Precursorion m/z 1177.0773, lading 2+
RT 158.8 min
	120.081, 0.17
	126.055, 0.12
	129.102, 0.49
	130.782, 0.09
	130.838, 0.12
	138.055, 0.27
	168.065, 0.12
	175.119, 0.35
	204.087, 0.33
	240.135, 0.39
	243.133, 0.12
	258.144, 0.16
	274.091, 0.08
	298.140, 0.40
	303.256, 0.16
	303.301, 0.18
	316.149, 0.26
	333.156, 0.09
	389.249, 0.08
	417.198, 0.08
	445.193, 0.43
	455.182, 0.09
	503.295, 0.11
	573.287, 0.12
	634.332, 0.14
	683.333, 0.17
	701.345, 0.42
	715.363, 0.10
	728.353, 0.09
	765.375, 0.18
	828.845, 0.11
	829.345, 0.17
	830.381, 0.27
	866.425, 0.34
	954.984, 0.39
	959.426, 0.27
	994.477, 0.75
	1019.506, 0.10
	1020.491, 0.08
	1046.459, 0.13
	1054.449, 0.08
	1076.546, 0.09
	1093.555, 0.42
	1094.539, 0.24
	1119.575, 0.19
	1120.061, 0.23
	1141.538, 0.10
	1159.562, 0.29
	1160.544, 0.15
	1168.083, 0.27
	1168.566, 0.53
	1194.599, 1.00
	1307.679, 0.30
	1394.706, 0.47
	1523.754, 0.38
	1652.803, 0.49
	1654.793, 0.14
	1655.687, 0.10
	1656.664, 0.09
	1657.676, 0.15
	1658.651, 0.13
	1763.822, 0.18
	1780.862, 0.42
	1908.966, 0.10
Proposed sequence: DSLEKQEESITVQTMMNTLR
Certainty: 99%
Lower-ranked matches: none
PTMs: none; Formula: C96H165N27O37S2; Monoisotopic mass: 2352.1301 Da; Precursor error: +4.2 ppm; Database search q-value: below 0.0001; Organism: Homo sapiens; Stretches of unproven order: S2-L3, T18-L19
Annotation: 175.119 = y(1); 240.135 = int EK-H2O; 243.133 = int LE; 258.144 = int EK; 298.140 = b(3)-H2O; 316.149 = b(3); 389.249 = y(3); 417.198 = a(4); 445.193 = b(4); 503.295 = y(4); 573.287 = b(5); 634.332 = y(5); 683.333 = b(6)-H2O; 701.345 = b(6); 765.375 = y(6); 830.381 = b(7); 866.425 = y(7); 954.984 = y(16)^2; 959.426 = b(8); 994.477 = y(8); 1019.506 = y(17)^2; 1046.459 = b(9); 1093.555 = y(9); 1119.575 = y(19)^2; 1141.538 = b(10)-H2O; 1159.562 = b(10); 1168.083 = prec-H2O^2; 1168.566 = prec-NH3^2; 1194.599 = y(10); 1307.679 = y(11); 1394.706 = y(12); 1523.754 = y(13); 1652.803 = y(14); 1763.822 = y(15)-NH3; 1780.862 = y(15); 1908.966 = y(16)

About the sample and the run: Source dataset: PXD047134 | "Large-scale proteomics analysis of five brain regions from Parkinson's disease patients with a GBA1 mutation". The sample material stems from Homo sapiens. Conditions of this sample: material: brain tissue; clinical group: idiopathic Parkinson's disease. Enzyme: trypsin. For these measurements the instrument was Q Exactive HF and fragmentation was done by HCD.